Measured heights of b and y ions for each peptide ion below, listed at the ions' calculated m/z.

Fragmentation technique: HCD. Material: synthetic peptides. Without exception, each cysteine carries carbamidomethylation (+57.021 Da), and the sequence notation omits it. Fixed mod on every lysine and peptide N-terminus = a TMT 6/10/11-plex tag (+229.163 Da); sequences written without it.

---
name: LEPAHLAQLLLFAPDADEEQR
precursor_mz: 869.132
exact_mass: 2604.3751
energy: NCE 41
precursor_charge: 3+
peaks:
  175.1190: 13  # y1
  303.1775: 18  # y2
  343.2543: 6  # b1
  389.2265: 100  # b5^2+
  432.2201: 5  # y3
  445.7685: 37  # b6^2+
  472.2969: 20  # b2
  481.2870: 37  # b7^2+
  545.3163: 41  # b8^2+
  561.2627: 19  # y4
  569.3496: 5  # b3
  601.8584: 9  # b9^2+
  640.3867: 56  # b4
  658.4004: 1  # b10^2+
  676.2897: 2  # y5
  747.3268: 15  # y6
  777.4457: 12  # b5
  862.3537: 2  # y7
  890.5297: 2  # b6
  959.4065: 8  # y8
  1030.4436: 4  # y9
  1177.5120: 4  # y10
  1290.5961: 2  # y11

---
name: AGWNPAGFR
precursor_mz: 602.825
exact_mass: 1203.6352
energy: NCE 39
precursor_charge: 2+
peaks:
  175.1190: 58  # y1
  301.2073: 29  # b1
  322.1874: 5  # y2
  358.2288: 28  # b2
  379.2088: 10  # y3
  450.2459: 3  # y4
  544.3081: 25  # b3
  547.2987: 31  # y5
  658.3510: 100  # b4
  661.3416: 10  # y6
  755.4038: 6  # b5
  826.4409: 12  # b6
  847.4210: 5  # y7
  883.4623: 16  # b7
  904.4424: 20  # y8

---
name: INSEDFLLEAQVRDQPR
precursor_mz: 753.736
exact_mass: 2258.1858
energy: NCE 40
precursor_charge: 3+
peaks:
  175.1190: 31  # y1
  272.1717: 20  # y2
  336.1828: 1  # y5^2+
  343.2543: 18  # b1
  400.2303: 62  # y3
  449.7463: 1  # y7^2+
  457.2972: 13  # b2
  485.2649: 19  # y8^2+
  515.2573: 11  # y4
  544.3292: 10  # b3
  549.7861: 2  # y9^2+
  606.3282: 3  # y10^2+
  662.8702: 3  # y11^2+
  671.3583: 2  # y5
  673.3718: 11  # b4
  736.4044: 24  # y12^2+
  788.3987: 100  # b5
  793.9179: 3  # y13^2+
  858.4392: 2  # y14^2+
  872.9752: 2  # b13^2+
  898.4854: 1  # y7
  901.9552: 2  # y15^2+
  930.4886: 11  # b14^2+
  935.4672: 55  # b6
  958.9767: 7  # y16^2+
  969.5225: 5  # y8
  994.5179: 1  # b15^2+
  1043.0443: 4  # b16^2+
  1048.5513: 25  # b7
  1098.5651: 3  # y9
  1161.6353: 5  # b8
  1211.6492: 3  # y10
  1290.6779: 4  # b9
  1361.7150: 1  # b10

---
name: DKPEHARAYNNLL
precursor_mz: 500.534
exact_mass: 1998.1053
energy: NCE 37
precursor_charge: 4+
peaks:
  132.1019: 9  # y1
  245.1860: 1  # y2
  345.1971: 7  # b1
  351.7312: 4  # b2^2+
  355.8746: 3  # b5^3+
  431.5874: 2  # b7^3+
  455.2664: 3  # b8^3+
  464.7788: 10  # b4^2+
  509.6208: 8  # b9^3+
  533.3083: 5  # b5^2+
  547.6351: 53  # b10^3+
  552.3124: 1  # y12^3+
  568.8268: 3  # b6^2+
  585.6495: 100  # b11^3+
  623.3442: 1  # b12^3+
  820.9491: 12  # b10^2+
  877.9706: 11  # b11^2+

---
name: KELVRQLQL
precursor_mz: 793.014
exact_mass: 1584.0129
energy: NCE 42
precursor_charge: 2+
peaks:
  464.8152: 48  # b4^2+
  542.8658: 100  # b5^2+
  587.4281: 72  # b1
  606.8951: 22  # b6^2+
  657.4042: 33  # y5
  663.4371: 36  # b7^2+
  716.4707: 67  # b2
  756.4727: 28  # y6
  829.5547: 38  # b3
  869.5567: 38  # y7
  928.6232: 42  # b4
  998.5993: 29  # y8

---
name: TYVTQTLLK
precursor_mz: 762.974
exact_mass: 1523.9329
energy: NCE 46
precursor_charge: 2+
peaks:
  331.2179: 100  # b1
  376.2757: 55  # y1
  489.3598: 28  # y2
  494.2812: 92  # b2
  593.3496: 44  # b3
  602.4438: 12  # y3
  694.3973: 25  # b4
  703.4915: 9  # y4
  822.4559: 20  # b5
  831.5501: 2  # y5
  923.5035: 8  # b6
  932.5978: 4  # y6
  1031.6663: 1  # y7
  1036.5876: 2  # b7

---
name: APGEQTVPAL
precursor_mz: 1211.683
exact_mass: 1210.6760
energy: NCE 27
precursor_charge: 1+
peaks:
  300.1918: 2  # y3
  301.2073: 11  # b1
  584.3242: 9  # b4
  712.3827: 8  # b5
  813.4304: 26  # b6
  911.4833: 18  # y9
  912.4988: 100  # b7
  1009.5516: 2  # b8
  1080.5887: 6  # b9

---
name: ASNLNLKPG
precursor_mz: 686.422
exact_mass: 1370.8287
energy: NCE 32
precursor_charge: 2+
peaks:
  173.0921: 2  # y2
  301.2073: 8  # b1
  388.2393: 5  # b2
  502.2823: 6  # b3
  530.3500: 8  # y3
  600.3793: 100  # b7^2+
  615.3663: 7  # b4
  643.4340: 4  # y4
  729.4092: 12  # b5
  757.4769: 5  # y5
  842.4933: 11  # b6
  870.5610: 3  # y6
  984.6039: 3  # y7
  1071.6360: 6  # y8

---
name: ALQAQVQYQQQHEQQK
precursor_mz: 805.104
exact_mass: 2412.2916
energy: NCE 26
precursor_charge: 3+
peaks:
  301.2073: 23  # b1
  376.2757: 50  # y1
  414.2914: 22  # b2
  449.7508: 90  # y5^2+
  504.3343: 43  # y2
  513.7802: 17  # y6^2+
  542.3500: 37  # b3
  577.8094: 25  # y7^2+
  613.3871: 23  # b4
  632.3929: 82  # y3
  641.8387: 20  # y8^2+
  723.3704: 52  # y9^2+
  741.4457: 68  # b5
  761.4355: 100  # y4
  787.3997: 25  # y10^2+
  826.9390: 68  # b12^2+
  836.9338: 20  # y11^2+
  840.5141: 67  # b6
  891.4603: 80  # b13^2+
  898.4944: 93  # y5
  900.9631: 10  # y12^2+
  936.4817: 20  # y13^2+
  955.4896: 42  # b14^2+
  968.5726: 68  # b7
  1000.5110: 15  # y14^2+
  1019.5188: 33  # b15^2+
  1026.5530: 35  # y6
  1057.0530: 20  # y15^2+
  1131.6360: 35  # b8
  1154.6116: 27  # y7
  1259.6946: 28  # b9
  1282.6702: 15  # y8
  1387.7532: 18  # b10
  1445.7334: 12  # y9
  1515.8118: 22  # b11
  1573.7920: 3  # y10